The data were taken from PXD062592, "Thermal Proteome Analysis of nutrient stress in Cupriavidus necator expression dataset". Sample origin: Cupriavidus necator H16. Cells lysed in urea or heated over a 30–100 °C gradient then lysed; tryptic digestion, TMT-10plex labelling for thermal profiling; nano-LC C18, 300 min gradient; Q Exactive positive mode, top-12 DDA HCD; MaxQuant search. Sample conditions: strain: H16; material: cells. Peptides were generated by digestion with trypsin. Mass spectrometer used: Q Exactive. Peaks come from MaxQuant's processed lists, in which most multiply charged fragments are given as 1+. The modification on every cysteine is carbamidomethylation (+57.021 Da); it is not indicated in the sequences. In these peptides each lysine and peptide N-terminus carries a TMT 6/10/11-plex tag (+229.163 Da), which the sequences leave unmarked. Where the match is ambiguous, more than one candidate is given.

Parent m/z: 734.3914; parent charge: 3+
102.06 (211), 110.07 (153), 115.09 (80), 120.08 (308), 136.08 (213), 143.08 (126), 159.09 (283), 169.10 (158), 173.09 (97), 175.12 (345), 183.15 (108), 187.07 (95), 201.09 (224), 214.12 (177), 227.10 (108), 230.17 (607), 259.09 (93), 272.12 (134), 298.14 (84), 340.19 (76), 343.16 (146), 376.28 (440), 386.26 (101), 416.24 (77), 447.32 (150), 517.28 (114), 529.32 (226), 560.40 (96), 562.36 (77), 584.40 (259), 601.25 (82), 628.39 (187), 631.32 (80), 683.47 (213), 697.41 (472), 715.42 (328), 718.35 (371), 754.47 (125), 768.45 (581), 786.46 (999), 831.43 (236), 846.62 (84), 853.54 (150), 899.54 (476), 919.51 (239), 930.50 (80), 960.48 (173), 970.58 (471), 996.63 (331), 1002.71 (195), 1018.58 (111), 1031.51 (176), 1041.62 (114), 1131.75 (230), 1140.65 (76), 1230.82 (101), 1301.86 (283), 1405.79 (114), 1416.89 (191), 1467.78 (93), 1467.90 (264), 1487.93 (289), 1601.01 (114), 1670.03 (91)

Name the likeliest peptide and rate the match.
GELVSAIAAEAELSNAAAER
Probability correct: 0.99

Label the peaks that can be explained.
786.46 [b6+], 230.17 [whole tag], 768.45 [b6-H2O+], 899.54 [b7+], 697.41 [b5-H2O+], 970.58 [b8+], 718.35 [y7+], 175.12 [y1+], 715.42 [b5+], 831.43 [y8+], 529.32 [b3+], 201.09 [int. AE], 102.06 [E immonium], 628.39 [b4+], 214.12 [int. AAA], 1031.51 [y10+], 960.48 [y9+], 343.16 [int. AAEA], 272.12 [int. AAE], 143.08 [int. AA], 1041.62 [b9+], 517.28 [y5+], 173.09 [int. AE-CO], 631.32 [y6+], 115.09 [int. AA-CO], 416.24 [b2+]

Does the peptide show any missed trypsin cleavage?
None were missed.

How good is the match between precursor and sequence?
Theoretical m/z 734.3919; mass error -0.7 ppm.